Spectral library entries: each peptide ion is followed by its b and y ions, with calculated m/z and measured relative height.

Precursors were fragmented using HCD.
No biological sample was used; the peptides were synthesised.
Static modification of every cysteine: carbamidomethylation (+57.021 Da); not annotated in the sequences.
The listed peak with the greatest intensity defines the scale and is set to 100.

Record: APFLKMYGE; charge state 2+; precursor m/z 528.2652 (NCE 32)
[
    mass=148.060, height=17 y1
    mass=169.097, height=29 b2
    mass=205.082, height=19 y2
    mass=316.166, height=10 b3
    mass=368.145, height=9 y3
    mass=429.250, height=4 b4
    mass=444.220, height=2 y7^2
    mass=492.747, height=100 y8^2
    mass=499.186, height=7 y4
    mass=557.345, height=2 b5
    mass=627.281, height=38 y5
    mass=688.385, height=4 b6
    mass=740.365, height=65 y6
    mass=851.448, height=3 b7
    mass=887.433, height=59 y7
    mass=908.470, height=2 b8
    mass=984.486, height=7 y8
]

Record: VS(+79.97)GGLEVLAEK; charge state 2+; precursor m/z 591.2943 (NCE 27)
[
    mass=147.113, height=32 y1
    mass=267.074, height=37 b2
    mass=276.155, height=29 y2
    mass=347.193, height=53 y3
    mass=381.117, height=4 b4
    mass=401.239, height=5 y7^2
    mass=429.750, height=4 y8^2
    mass=460.277, height=58 y4
    mass=559.345, height=60 y5
    mass=688.388, height=100 y6
    mass=801.472, height=21 y7
    mass=858.493, height=31 y8
    mass=915.515, height=88 y9
    mass=1082.513, height=57 y10
]

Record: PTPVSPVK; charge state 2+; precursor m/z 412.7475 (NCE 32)
[
    mass=147.113, height=21 y1
    mass=199.108, height=33 b2
    mass=246.181, height=6 y2
    mass=313.697, height=31 y6^2
    mass=343.234, height=58 y3
    mass=430.266, height=55 y4
    mass=482.261, height=7 b5
    mass=529.334, height=14 y5
    mass=626.387, height=100 y6
    mass=727.435, height=19 y7
]